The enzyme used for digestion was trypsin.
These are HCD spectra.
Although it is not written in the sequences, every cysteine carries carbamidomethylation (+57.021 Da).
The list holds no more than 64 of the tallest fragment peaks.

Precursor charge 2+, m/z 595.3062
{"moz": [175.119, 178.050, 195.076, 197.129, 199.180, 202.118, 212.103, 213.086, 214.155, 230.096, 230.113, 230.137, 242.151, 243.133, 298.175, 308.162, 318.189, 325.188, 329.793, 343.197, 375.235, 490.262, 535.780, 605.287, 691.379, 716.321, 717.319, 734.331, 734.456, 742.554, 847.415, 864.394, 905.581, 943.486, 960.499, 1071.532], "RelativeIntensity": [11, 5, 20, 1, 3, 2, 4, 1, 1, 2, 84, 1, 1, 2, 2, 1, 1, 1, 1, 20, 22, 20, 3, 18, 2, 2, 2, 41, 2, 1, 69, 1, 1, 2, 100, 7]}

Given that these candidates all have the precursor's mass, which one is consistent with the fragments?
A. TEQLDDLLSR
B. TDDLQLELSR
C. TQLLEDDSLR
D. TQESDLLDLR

Selected: C, TQLLEDDSLR. A count of matched b and y ions gives 2 for A, 2 for B, 9 for C and 3 for D.

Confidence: 0.99
Explained peaks:
960.499	y8
230.113	b2
847.415	y7
734.331	y6
375.235	y3
343.197	b3
490.262	y4
605.287	y5
175.119	y1
1071.532	y9-NH3
212.103	b2-H2O
535.780	y9-H2O++
202.118	a2
716.321	y6-H2O
243.133	LE internal
214.155	QL-CO internal
213.086	b2-NH3
325.188	b3-H2O
242.151	QL internal